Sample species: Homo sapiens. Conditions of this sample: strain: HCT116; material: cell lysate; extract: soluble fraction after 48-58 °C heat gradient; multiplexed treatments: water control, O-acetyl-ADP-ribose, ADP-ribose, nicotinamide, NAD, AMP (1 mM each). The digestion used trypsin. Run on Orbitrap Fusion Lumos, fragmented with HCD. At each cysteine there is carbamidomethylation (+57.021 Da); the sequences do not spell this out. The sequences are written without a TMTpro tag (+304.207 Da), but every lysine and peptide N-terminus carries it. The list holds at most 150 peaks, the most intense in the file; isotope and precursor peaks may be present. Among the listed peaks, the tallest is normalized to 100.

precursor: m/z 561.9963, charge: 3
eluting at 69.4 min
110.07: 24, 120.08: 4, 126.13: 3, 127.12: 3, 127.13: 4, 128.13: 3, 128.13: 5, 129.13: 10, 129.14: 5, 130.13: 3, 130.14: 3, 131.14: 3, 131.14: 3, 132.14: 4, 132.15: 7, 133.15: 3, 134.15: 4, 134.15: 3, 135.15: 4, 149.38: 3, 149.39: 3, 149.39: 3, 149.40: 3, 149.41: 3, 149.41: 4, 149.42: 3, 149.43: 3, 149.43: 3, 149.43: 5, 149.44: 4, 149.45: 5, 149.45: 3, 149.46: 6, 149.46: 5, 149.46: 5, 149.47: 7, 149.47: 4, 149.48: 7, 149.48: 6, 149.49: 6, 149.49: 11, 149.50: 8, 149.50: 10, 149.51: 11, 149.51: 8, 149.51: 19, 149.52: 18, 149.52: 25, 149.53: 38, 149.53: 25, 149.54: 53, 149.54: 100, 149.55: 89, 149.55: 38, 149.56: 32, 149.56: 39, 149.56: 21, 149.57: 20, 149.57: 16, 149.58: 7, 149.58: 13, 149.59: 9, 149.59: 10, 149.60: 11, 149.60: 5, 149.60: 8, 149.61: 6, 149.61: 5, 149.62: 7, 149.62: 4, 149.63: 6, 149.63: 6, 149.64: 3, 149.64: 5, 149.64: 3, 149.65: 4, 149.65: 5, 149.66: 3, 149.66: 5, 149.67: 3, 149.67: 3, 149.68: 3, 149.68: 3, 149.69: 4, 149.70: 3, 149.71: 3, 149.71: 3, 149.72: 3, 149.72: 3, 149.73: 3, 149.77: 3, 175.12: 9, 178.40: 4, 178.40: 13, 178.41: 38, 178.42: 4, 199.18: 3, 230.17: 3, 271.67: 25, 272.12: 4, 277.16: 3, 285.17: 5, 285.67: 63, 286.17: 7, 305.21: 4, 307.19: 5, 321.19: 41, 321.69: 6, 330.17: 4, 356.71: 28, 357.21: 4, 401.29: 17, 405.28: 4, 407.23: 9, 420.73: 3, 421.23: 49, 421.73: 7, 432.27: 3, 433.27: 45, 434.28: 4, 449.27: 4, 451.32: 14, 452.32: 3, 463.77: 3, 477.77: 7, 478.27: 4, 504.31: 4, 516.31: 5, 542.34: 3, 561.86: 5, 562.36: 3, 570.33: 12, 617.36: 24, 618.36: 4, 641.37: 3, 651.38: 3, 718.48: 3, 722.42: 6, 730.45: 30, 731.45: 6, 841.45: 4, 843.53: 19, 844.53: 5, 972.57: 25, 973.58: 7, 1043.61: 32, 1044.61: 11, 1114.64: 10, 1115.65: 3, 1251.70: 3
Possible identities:
- QHAAEIITDLLR	secure, 99%
Formula: C68[13C]7H127N19[15N]2O22; Error: +1.8 ppm; Intensity explained: 38%; Cleavages seen: 10 of 11; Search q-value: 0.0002; Protein: Far upstream element-binding protein 1 (FUBP1, Q96AE4); Organism: Homo sapiens; Precursor neutral mass: 1682.967 Da; Specificity: one end was not made by the enzyme; Order not fixed by the main ion series: none
Explained peaks:
| m/z | ion |
|---|---|
| 110.07 | imm H |
| 126.13 | tag reporter |
| 127.12 | tag reporter |
| 127.13 | tag reporter |
| 128.13 | tag reporter |
| 128.13 | tag reporter |
| 129.13 | tag reporter |
| 129.14 | tag reporter |
| 130.13 | tag reporter |
| 130.14 | tag reporter |
| 131.14 | tag reporter |
| 131.14 | tag reporter |
| 132.14 | tag reporter |
| 132.15 | tag reporter |
| 133.15 | tag reporter |
| 134.15 | tag reporter |
| 134.15 | tag reporter |
| 135.15 | tag reporter |
| 175.12 | y1 |
| 272.12 | internal AAE |
| 277.16 | b2-NH3 2+ |
| 285.67 | b2 2+ |
| 286.17 | b2 2+ iso1 |
| 305.21 | intact tag |
| 321.19 | b3 2+ |
| 321.69 | b3 2+ iso1 |
| 330.17 | internal ITD |
| 356.71 | b4 2+ |
| 357.21 | b4 2+ iso1 |
| 401.29 | y3 |
| 405.28 | a1 |
| 421.23 | b5 2+ |
| 421.73 | b5 2+ iso1 |
| 433.27 | b1 |
| 434.28 | b1 iso1 |
| 477.77 | b6 2+ |
| 478.27 | b6 2+ iso1 |
| 516.31 | y4 |
| 542.34 | a2 |
| 570.33 | b2 |
| 617.36 | y5 |
| 618.36 | y5 iso1 |
| 641.37 | b3 |
| 730.45 | y6 |
| 731.45 | y6 iso1 |
| 841.45 | b5 |
| 843.53 | y7 |
| 844.53 | y7 iso1 |
| 972.57 | y8 |
| 973.58 | y8 iso1 |
| 1043.61 | y9 |
| 1044.61 | y9 iso1 |
| 1114.64 | y10 |
| 1115.65 | y10 iso1 |
| 1251.70 | y11 |